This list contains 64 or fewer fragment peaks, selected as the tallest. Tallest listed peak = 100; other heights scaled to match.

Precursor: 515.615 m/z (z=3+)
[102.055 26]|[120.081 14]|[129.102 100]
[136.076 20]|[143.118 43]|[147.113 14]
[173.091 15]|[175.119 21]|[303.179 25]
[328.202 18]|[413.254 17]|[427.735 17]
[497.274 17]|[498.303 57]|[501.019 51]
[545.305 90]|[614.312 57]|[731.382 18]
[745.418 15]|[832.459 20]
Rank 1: KASPTEVSSILEQR - 0.90
Elemental formula: C65H113N19O24
Monoisotopic mass: 1543.8206 Da
Explained intensity: 39%
Bonds covered: 6 of 13
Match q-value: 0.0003
Source protein: ATP synthase subunit alpha (AFUA_8G05320, Q4WC88)
Measured neutral mass: 1543.823 Da
Termini: one end was not made by the enzyme
Peak annotations: {"545.31": "y4", "614.31": "b6", "102.06": "immonium E", "303.18": "y2", "175.12": "y1", "832.46": "y7", "745.42": "y6"}

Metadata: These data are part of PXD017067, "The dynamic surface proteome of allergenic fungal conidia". The digestion used trypsin. What were the spectra measured on? Q Exactive.